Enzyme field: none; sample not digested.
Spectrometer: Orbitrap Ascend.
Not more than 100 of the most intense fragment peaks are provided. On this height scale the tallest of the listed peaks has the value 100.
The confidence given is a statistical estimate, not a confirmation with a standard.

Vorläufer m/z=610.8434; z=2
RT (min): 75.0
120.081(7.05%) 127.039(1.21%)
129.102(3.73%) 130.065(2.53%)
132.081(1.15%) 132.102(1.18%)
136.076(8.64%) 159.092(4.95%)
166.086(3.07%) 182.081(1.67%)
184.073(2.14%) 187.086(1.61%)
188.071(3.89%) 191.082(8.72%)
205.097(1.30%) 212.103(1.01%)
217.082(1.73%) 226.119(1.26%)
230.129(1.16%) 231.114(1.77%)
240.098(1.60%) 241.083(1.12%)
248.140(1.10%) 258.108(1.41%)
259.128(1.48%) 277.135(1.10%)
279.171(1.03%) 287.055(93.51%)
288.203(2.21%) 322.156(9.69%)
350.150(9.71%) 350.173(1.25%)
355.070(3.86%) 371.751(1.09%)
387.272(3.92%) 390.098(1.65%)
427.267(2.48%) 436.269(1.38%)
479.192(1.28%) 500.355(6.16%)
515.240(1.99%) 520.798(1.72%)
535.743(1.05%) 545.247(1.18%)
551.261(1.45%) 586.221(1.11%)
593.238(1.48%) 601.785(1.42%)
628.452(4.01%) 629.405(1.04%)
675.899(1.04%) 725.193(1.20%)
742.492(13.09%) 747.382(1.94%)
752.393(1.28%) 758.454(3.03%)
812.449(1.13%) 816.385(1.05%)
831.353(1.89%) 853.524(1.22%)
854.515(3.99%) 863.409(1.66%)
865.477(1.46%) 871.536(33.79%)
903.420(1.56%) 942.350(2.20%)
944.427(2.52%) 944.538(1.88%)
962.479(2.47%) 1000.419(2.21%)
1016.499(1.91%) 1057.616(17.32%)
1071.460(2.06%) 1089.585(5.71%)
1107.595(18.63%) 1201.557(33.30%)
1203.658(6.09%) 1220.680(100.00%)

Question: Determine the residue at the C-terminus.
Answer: Residue: leucine or isoleucine (L/I).

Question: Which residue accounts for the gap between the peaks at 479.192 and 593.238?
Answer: For a gap of 114.046, the match is asparagine (N), with residue mass 114.043.

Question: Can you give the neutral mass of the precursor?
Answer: The neutral mass is 1219.672 Da, from (m/z − 1.00728) × 2.

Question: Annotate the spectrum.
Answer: y1 +I = 132.102; y2 +R = 288.203; y3 +V = 387.272; y4 +I = 500.355; y5 +K = 628.452; y6 +N = 742.492; y6++ = 371.751; y7 +E = 871.536; y7++ = 436.269; y8 +W = 1057.616; b2 +YW = 350.150; b3 +E = 479.192; b4 +N = 593.238; b8 = 1089.585; y7-H2O = 853.524; y7-NH3 = 854.515; y7-H2O++ = 427.267; y8-NH3++ = 520.798; a2 = 322.156; precursor = 1220.680; Imm-Y = 136.076; Imm-W = 159.092

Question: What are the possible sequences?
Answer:
#1 YWENKIVRI | very strong, 99%

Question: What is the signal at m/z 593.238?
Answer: m/z 593.238 is identified as b4, representing the first 4 residues (YWEN), charge 1+.